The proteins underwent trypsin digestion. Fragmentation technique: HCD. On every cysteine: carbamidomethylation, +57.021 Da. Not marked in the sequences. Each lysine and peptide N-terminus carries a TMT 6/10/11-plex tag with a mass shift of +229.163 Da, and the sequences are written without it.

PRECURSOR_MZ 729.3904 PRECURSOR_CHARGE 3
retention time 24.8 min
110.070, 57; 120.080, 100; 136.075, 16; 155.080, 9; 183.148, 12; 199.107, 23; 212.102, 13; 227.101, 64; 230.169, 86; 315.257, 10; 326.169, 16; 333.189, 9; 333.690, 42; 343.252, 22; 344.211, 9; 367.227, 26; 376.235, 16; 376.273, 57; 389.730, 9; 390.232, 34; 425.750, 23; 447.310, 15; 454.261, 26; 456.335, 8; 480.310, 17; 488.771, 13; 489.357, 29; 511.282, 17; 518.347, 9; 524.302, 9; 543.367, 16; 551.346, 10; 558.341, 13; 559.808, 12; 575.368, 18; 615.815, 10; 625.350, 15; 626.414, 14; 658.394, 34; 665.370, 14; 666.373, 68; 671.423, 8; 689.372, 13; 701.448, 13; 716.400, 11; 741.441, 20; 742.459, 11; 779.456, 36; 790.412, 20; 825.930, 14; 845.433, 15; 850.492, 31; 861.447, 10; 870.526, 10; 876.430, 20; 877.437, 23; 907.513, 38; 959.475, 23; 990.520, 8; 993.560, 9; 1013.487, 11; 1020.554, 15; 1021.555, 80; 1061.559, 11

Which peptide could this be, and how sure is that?
FFTYGNFPLEDHLK - 99%

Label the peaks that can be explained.
- Imm-H, 110.07
- Imm-F, 120.08
- Imm-Y, 136.08
- intact tag, 230.17
- y1, 376.27
- y2, 489.36
- b2, 524.30
- b3, 625.35
- y3, 626.41
- y4, 741.44
- b5, 845.43
- b6, 959.48

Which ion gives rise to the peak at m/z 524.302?
Peak m/z 524.302 -> b2: the first 2 residues (FF), charge 1+.

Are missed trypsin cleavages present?
No, none.

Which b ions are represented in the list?
b2, b3, b5 and b6.

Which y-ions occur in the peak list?
y1, y2, y3 and y4.